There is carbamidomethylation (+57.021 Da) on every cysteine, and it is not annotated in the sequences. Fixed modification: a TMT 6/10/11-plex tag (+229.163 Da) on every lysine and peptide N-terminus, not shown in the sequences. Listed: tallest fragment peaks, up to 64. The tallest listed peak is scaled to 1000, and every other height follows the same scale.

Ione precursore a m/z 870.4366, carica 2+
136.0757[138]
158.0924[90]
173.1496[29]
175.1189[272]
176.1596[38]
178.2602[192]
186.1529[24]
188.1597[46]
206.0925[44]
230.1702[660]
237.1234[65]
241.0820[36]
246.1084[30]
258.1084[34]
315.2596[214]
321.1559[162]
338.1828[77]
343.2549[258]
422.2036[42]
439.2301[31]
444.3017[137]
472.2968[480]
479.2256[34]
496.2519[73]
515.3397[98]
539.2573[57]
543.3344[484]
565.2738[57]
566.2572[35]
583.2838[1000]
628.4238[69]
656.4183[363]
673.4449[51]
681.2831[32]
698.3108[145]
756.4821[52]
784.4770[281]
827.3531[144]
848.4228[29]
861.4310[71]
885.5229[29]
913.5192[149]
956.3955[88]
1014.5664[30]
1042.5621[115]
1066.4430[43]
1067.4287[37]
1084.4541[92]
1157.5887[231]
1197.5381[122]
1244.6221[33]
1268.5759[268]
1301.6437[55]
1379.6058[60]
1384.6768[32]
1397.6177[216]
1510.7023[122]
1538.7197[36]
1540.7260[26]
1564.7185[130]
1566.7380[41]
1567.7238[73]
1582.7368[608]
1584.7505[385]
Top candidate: LEALQEEDSGTYR
Estimated confidence: 99%
Modified residues: only the fixed ones; Molecular formula: C71[13C]4H119N18[15N]O28; Calculated mass: 1738.8576 Da; Error: +0.6 ppm; Share of listed intensity explained: 78%; Neutral mass: 1738.859 Da
Peak annotations: 136.0757 imm. Y, 158.0924 y1-NH3, 175.1189 y1, 230.1702 tag ion, 246.1084 SGT internal, 258.1084 QE internal, 315.2596 a1, 321.1559 y2-NH3, 338.1828 y2, 343.2549 b1, 422.2036 y3-NH3, 439.2301 y3, 444.3017 a2, 472.2968 b2, 479.2256 y4-NH3, 496.2519 y4, 515.3397 a3, 543.3344 b3, 565.2738 y5-H2O, 566.2572 y5-NH3, 583.2838 y5, 628.4238 a4, 656.4183 b4, 681.2831 y6-NH3, 698.3108 y6, 756.4821 a5, 784.4770 b5, 827.3531 y7, 861.4310 precursor-H2O++, 885.5229 a6, 913.5192 b6, 956.3955 y8, 1014.5664 a7, 1042.5621 b7, 1066.4430 y9-H2O, 1067.4287 y9-NH3, 1084.4541 y9, 1157.5887 b8, 1197.5381 y10, 1244.6221 b9, 1268.5759 y11, 1301.6437 b10, 1379.6058 y12-H2O, 1384.6768 b11-H2O, 1397.6177 y12

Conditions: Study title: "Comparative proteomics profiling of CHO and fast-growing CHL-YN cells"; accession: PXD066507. The sample under study is from Cricetulus griseus. Digest: trypsin. Measured on Orbitrap Fusion Lumos (HCD).